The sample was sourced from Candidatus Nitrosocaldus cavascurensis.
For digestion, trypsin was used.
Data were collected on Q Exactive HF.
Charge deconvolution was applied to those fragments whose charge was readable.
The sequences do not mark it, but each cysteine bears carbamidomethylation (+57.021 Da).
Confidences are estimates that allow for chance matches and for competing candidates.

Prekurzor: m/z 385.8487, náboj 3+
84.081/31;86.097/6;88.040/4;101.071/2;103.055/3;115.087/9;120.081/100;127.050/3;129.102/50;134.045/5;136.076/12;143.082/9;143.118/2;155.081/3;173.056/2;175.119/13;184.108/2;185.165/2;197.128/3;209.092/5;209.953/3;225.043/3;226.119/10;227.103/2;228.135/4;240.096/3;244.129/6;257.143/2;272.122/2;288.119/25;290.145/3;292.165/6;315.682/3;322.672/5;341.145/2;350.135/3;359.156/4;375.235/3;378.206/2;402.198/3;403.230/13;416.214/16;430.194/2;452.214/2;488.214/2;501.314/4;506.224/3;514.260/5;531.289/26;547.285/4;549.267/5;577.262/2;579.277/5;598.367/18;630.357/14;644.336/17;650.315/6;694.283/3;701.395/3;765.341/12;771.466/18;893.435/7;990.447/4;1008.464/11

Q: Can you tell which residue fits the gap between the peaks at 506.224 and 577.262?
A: Observed difference: 71.038. Matching residue: alanine (A). Residue mass: 71.037.

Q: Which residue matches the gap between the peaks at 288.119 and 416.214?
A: A gap of 128.095 fits lysine (K), residue mass 128.095.

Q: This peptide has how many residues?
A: Residues: 10.

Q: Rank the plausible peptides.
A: FDKDAYKPGD
Posterior probability: 99%

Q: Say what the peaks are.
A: immonium K-NH3 (84.081), immonium D (88.040), immonium F (120.081), y1 (134.045), immonium Y (136.076), y2-H2O (173.056), y3 (288.119), y5²⁺ (290.145), int(DAY) (350.135), int(DKD) (359.156), y4 (416.214), int(DKDA) (430.194), b4-H2O (488.214), b4 (506.224), a5 (549.267), b5 (577.262), y5 (579.277), y6 (650.315), y7 (765.341), y8 (893.435), y9-H2O (990.447), y9 (1008.464)

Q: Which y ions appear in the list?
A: y1, y3, y4, y5, y6, y7, y8 and y9.

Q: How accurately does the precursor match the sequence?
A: The m/z calculates to 385.8487, so the error is -0.1 ppm.

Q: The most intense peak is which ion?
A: The annotation at m/z 120.081 is immonium F, which stands for the immonium ion of phenylalanine.